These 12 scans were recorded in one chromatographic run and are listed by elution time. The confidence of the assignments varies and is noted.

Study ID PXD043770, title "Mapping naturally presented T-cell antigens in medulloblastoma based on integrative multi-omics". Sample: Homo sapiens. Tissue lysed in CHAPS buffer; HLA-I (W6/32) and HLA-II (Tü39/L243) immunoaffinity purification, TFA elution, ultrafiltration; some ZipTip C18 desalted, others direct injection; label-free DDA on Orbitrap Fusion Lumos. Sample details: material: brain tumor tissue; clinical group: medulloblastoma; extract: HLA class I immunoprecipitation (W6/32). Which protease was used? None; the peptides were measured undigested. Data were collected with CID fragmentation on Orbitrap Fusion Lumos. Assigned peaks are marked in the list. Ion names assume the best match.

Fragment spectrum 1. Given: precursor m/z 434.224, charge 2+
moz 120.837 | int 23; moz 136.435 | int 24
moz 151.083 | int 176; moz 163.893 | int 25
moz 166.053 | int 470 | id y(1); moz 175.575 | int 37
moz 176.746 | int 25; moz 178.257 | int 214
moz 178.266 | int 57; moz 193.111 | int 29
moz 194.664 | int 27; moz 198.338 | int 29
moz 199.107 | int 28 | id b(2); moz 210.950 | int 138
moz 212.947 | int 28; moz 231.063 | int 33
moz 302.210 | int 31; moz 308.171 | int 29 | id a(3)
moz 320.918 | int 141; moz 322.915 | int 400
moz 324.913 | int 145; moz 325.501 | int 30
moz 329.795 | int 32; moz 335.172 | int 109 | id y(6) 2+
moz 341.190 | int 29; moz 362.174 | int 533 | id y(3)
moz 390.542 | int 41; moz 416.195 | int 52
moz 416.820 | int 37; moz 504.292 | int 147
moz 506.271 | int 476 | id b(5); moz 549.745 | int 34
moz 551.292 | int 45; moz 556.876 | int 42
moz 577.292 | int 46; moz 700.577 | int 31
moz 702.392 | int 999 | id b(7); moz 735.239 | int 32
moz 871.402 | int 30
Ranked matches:
1. TPHVAPVM[+15.9949] | 85%
Formula: C38H62N10O11S
Observed mass: 866.433 Da
Order not fixed by the main ion series: T1-P2, H3-A5, P6-V7

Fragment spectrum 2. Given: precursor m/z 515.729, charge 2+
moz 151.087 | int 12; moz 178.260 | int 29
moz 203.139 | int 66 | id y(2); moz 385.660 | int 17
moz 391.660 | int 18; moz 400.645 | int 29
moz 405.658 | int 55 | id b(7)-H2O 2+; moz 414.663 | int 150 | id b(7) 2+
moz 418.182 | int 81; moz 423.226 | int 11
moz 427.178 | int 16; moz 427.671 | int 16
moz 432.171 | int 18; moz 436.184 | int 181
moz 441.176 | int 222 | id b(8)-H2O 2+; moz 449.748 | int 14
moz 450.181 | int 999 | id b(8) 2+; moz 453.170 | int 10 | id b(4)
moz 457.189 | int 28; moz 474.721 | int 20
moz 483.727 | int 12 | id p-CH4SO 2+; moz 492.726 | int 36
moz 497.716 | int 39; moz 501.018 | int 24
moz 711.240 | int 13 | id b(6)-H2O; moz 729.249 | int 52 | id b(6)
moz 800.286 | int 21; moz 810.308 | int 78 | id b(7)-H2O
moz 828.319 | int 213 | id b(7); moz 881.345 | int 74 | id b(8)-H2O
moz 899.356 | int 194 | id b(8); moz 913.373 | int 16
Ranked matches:
1. EGHEEM[+15.9949]VAL | 99%
Formula: C42H67N11O17S
Observed mass: 1029.443 Da
Order not fixed by the main ion series: E1-E4, E5-M6

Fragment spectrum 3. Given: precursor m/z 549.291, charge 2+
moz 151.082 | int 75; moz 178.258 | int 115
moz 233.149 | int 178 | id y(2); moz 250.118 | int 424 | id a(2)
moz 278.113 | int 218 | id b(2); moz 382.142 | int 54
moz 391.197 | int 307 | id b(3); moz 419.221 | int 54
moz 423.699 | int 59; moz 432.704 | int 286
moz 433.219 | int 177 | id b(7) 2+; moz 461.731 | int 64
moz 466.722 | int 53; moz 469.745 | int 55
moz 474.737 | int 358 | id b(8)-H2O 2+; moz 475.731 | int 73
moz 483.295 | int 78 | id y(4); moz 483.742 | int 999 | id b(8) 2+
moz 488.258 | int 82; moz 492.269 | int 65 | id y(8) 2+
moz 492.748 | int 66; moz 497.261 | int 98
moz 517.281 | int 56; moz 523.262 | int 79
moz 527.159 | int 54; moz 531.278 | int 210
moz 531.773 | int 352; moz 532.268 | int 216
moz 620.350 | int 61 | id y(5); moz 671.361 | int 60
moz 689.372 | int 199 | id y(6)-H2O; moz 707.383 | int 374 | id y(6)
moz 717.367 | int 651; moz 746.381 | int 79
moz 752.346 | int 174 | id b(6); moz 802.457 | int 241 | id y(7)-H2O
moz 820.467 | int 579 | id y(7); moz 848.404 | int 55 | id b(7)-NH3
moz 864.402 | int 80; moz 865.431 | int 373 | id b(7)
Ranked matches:
1. NYLSHHLTI | 99%
Formula: C50H76N14O14
Observed mass: 1096.567 Da
Order not fixed by the main ion series: none

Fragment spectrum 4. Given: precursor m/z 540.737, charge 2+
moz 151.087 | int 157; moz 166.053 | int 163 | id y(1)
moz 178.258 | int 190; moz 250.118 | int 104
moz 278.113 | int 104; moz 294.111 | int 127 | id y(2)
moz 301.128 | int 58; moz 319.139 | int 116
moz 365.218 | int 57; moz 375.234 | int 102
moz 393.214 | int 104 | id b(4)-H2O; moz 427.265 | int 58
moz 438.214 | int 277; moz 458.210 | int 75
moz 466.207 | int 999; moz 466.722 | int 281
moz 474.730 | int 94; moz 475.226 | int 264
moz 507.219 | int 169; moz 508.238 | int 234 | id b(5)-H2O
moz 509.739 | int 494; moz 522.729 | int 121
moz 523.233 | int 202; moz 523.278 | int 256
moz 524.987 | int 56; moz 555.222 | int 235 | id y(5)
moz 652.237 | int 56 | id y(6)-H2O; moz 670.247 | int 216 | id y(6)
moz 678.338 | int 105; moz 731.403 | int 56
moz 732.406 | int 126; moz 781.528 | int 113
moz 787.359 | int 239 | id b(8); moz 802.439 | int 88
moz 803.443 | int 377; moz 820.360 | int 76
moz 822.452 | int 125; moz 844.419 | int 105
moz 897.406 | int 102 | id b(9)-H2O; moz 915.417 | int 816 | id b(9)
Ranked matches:
1. EPALDGGFQM[+15.9949] | 90%
Formula: C46H69N11O17S
Observed mass: 1079.459 Da
Order not fixed by the main ion series: E1-L4, G6-F8

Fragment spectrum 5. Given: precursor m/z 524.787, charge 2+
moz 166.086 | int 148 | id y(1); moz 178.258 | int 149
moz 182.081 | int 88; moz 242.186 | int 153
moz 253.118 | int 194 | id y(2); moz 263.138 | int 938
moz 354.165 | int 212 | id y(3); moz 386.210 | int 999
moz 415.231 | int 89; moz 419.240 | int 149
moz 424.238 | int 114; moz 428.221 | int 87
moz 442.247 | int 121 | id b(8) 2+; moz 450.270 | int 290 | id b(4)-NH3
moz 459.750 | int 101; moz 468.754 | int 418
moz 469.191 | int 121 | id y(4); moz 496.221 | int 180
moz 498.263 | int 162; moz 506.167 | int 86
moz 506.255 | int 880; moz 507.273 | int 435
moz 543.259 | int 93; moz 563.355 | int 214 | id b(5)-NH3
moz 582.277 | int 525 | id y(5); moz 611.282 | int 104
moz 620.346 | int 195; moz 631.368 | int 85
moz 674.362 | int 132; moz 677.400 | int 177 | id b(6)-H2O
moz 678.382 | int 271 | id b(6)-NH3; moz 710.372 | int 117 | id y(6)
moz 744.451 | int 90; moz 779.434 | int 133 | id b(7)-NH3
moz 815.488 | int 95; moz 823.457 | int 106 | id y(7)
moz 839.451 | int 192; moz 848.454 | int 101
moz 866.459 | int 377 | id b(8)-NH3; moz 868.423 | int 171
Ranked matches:
1. QPLKLDTSF | 99%
Formula: C48H77N11O15
Observed mass: 1047.559 Da
Order not fixed by the main ion series: Q1-P2

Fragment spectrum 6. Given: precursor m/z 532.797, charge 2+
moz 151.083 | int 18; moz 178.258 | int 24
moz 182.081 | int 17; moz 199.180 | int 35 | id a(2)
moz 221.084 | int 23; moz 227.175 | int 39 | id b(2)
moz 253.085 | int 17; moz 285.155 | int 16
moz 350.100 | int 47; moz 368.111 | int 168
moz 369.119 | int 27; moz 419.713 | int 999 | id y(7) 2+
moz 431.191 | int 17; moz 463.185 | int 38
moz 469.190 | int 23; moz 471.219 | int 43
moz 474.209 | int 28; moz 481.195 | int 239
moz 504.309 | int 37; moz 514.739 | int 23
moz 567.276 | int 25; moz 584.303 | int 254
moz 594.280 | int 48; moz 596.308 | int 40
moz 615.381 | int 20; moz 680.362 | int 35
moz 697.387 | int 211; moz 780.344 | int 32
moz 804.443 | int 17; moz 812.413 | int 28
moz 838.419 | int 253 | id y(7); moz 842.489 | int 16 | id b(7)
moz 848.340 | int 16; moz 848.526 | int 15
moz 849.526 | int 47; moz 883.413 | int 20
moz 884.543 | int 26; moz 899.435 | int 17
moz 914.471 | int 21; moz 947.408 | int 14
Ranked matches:
1. LLPSRQFGF | 70%
Observed mass: 1063.579 Da
Likely interfering peptide: NAVDALIDSM[+15.9949] (2+), giving 253.085 (y(2)) | 285.155 (b(3)) | 368.111 (y(3)) | 471.219 (b(5)) | 481.195 (y(4)) | 584.303 (b(6)) | 594.280 (y(5)) | 697.387 (b(7)) | 780.344 (y(7)) | 812.413 (b(8))

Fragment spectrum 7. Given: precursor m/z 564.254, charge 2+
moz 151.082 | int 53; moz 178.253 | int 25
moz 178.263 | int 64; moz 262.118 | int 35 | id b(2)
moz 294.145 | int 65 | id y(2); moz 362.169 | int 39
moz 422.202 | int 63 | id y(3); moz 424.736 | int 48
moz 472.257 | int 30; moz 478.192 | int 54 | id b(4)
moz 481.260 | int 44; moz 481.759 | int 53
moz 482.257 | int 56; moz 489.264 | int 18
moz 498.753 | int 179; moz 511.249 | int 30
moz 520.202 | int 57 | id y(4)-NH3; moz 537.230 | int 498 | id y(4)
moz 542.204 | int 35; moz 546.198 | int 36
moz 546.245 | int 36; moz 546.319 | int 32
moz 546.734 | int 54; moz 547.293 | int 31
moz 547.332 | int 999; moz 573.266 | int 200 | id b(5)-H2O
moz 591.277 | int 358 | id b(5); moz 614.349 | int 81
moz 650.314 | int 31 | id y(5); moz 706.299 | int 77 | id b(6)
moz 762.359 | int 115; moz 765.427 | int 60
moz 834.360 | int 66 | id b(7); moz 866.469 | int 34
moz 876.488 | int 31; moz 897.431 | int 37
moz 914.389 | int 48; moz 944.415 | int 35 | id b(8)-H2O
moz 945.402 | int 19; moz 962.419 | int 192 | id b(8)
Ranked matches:
1. NFDTIDQQF | 99%
Formula: C50H70N12O18
Observed mass: 1126.493 Da
Order not fixed by the main ion series: N1-F2, D3-T4

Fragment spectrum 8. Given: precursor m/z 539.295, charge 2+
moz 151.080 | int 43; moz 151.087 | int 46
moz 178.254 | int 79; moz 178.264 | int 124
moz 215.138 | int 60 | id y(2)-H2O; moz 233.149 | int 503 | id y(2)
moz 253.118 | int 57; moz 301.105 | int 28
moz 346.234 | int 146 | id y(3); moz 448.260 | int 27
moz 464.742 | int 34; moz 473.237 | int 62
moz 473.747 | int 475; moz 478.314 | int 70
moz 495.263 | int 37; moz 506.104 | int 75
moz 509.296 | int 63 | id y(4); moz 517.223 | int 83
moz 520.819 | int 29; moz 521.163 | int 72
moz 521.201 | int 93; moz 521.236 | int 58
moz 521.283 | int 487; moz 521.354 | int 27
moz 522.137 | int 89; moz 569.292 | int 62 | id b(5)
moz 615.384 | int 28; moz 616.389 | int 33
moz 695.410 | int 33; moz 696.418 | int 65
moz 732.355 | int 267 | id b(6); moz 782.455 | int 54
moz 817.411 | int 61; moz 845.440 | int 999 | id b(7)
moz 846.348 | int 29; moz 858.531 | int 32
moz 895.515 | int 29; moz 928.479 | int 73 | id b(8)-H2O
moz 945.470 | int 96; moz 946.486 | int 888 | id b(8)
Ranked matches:
1. IPEQTYITL | 50%
2. PKDLDYLTI | 45%
Different peptides fit this precursor.
Observed mass: 1076.575 Da

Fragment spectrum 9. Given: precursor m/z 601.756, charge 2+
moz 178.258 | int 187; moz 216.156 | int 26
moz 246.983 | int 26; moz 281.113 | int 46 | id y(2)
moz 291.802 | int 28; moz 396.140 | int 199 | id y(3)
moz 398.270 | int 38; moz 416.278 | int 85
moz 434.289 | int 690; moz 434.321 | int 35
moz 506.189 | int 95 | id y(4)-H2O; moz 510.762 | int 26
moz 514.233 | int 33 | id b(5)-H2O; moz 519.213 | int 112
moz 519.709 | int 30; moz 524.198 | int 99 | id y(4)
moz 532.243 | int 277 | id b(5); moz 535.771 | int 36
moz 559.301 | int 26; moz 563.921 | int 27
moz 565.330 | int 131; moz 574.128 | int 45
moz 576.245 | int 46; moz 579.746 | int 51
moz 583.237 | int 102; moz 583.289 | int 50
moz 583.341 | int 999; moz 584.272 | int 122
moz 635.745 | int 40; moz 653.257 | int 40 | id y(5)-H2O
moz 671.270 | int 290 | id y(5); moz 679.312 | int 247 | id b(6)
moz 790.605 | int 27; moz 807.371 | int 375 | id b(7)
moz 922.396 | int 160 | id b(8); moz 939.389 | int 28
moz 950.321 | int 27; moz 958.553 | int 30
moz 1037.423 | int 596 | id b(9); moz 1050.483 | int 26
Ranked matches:
1. M[+15.9949]PSSIFQDDF | 98%
Formula: C53H75N11O19S
Observed mass: 1201.497 Da
Order not fixed by the main ion series: M1-I5

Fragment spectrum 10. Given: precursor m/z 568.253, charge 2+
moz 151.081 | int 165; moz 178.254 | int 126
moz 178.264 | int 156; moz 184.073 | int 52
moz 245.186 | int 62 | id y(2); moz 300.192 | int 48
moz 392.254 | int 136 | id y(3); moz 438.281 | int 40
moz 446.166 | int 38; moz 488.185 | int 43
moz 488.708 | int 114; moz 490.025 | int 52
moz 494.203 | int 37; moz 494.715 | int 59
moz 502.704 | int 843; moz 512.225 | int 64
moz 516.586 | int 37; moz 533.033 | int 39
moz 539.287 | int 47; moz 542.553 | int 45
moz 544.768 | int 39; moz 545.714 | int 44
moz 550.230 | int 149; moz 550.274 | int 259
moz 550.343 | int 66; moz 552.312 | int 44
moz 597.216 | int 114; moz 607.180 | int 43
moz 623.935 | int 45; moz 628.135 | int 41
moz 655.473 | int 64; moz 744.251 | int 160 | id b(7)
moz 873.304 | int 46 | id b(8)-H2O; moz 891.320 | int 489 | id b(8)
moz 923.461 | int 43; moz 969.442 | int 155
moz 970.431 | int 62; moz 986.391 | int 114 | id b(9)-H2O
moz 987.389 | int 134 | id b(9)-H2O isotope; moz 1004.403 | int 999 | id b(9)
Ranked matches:
1. EPCPDSDFLL | 90%
Formula: C50H74N10O18S
Observed mass: 1134.491 Da
Order not fixed by the main ion series: E1-D7

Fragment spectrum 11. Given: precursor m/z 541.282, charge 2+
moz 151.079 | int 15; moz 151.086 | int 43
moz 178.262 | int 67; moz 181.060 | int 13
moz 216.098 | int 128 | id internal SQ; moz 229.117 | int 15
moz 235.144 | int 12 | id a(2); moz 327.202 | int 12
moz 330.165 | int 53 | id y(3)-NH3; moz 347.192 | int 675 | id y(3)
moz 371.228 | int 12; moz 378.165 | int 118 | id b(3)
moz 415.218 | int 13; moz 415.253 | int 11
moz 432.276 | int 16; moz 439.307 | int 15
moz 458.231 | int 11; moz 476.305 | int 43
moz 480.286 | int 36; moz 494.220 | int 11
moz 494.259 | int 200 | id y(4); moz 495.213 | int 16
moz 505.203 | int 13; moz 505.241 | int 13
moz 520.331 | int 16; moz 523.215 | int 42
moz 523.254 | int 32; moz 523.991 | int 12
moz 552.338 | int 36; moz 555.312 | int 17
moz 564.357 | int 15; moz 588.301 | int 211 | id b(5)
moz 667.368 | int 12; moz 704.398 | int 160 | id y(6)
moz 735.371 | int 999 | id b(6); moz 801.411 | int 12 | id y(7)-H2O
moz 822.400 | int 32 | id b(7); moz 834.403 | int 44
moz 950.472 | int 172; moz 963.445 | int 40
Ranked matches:
1. VYDPLFSQL | 99%
Formula: C52H76N10O15
Observed mass: 1080.549 Da
Order not fixed by the main ion series: V1-D3, P4-L5, Q8-L9

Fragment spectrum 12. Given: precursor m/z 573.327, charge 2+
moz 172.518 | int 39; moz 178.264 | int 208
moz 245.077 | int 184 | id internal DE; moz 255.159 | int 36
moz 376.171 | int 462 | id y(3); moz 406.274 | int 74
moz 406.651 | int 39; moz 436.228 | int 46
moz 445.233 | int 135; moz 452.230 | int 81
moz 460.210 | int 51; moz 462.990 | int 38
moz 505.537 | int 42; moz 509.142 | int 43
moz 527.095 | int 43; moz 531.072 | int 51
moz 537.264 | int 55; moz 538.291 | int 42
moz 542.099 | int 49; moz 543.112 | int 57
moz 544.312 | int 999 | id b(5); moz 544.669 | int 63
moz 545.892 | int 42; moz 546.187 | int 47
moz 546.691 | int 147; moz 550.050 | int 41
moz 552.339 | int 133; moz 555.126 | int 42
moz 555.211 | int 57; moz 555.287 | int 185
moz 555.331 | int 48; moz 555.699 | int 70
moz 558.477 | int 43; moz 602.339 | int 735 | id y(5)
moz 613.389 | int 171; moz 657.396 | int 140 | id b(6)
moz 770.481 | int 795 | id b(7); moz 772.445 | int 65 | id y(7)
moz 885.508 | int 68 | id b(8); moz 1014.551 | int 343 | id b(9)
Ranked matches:
1. YPIAVLIDEL | 99%
Formula: C55H88N10O16
Observed mass: 1144.639 Da
Order not fixed by the main ion series: Y1-I3, A4-V5